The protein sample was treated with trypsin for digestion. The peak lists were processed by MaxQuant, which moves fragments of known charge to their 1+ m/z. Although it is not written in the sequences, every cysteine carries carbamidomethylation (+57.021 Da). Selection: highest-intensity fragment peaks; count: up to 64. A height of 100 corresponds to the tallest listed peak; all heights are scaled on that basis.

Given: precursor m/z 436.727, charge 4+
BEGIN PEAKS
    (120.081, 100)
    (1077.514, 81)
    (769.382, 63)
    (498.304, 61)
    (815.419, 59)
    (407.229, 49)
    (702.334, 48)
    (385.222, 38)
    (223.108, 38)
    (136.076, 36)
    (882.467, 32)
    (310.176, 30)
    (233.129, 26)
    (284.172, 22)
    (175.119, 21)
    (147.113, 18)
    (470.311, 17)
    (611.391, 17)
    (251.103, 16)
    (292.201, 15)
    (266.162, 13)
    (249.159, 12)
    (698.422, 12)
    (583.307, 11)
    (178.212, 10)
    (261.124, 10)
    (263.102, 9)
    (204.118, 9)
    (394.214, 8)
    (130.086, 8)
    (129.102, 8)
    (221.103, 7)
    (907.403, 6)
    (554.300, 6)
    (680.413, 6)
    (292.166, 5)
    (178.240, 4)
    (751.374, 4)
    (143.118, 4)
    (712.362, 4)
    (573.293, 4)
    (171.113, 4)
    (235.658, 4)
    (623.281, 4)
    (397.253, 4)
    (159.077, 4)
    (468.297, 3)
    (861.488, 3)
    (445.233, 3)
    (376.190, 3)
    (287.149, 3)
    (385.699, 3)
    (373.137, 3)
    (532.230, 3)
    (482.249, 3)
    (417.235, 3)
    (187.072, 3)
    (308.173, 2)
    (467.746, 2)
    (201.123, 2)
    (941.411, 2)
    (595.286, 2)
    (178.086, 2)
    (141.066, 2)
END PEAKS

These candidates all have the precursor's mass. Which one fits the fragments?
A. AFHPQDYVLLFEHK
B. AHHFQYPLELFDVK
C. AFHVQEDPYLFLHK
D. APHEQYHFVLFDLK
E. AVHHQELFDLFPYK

Option E, AVHHQELFDLFPYK. Counting the matched b and y ions gives 2 for A, 1 for B, 4 for C, 1 for D and 13 for E.

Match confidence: very high, 99%
Annotation:
- Imm-F, 120.081
- y1-H2O, 129.102
- y1-NH3, 130.086
- Imm-Y, 136.076
- a2, 143.118
- y1, 147.113
- b2, 171.113
- y3(2+), 204.118
- int. PY-CO, 233.129
- int. PY, 261.124
- int. FD, 263.102
- b5(2+), 287.149
- y2-H2O, 292.166
- b3, 308.173
- y2, 310.176
- int. LFD, 376.190
- y3, 407.229
- a4, 417.235
- b4, 445.233
- int. HHQE, 532.230
- y4, 554.300
- b5, 573.293
- b6, 702.334
- b7, 815.419
- b9, 1077.514